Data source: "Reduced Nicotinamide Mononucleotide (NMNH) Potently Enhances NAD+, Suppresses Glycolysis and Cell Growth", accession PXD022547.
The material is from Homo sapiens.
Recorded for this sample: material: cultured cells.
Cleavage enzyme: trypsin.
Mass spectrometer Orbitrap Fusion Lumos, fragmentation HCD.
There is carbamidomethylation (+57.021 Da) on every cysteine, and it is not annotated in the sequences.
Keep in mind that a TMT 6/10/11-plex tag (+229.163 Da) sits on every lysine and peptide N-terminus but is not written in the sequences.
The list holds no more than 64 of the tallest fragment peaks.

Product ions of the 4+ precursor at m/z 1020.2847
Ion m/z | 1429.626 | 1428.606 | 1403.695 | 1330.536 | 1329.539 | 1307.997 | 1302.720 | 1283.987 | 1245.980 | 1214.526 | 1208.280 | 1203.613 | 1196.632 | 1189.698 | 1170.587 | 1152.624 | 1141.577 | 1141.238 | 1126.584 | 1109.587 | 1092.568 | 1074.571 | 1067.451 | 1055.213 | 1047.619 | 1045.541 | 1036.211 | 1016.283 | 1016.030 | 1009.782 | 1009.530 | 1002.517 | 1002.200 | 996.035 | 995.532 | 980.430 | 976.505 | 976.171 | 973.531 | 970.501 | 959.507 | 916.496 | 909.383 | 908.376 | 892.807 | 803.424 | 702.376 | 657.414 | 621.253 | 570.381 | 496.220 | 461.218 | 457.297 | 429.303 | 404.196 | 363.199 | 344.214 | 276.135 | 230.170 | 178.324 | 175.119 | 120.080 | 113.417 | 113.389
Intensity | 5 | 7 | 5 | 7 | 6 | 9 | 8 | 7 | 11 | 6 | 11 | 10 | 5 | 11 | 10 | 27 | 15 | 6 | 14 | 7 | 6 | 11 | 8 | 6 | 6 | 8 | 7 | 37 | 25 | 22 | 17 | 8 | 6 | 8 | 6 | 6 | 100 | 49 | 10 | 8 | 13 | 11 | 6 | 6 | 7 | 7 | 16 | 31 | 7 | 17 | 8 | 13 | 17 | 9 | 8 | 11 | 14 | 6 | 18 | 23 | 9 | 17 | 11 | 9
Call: NIISPPWDFREFEVEKQTAEETGLTPLETSR
Conf.: very high, 99%
Not ruled out: n/a
Elemental formula: C177[13C]8H287N43[15N]2O58; Monoisotopic mass: 4077.1101 Da; Mass error: -0.1 ppm; Explained intensity: 61%; Backbone bonds with an ion: 16 of 30; Organism: Homo sapiens; Residues the ladder does not order: P5-D8, F9-E13, V14-E15, K16-T18, A19-E20, P26-E28, T29-S30
Interpreted peaks: 120.08 (immonium F), 175.12 (y1), 230.17 (tag ion), 344.21 (b1), 363.20 (y3), 429.30 (a2), 457.30 (b2), 496.22 (int(PPWD)), 570.38 (b3), 657.41 (b4), 702.38 (y6), 803.42 (y7), 916.50 (y8), 973.53 (y9), 976.17 (y23^3), 976.51 (y23^3 M+1), 995.53 (y16^2), 996.04 (y16^2 M+1), 1016.03 (precursor-17^4), 1016.28 (precursor-17^4 M+1), 1074.57 (y10), 1092.57 (b24^3), 1109.59 (y18^2), 1141.24 (y27^3), 1141.58 (y27^3 M+1), 1152.62 (b8), 1203.61 (y11), 1403.70 (y13)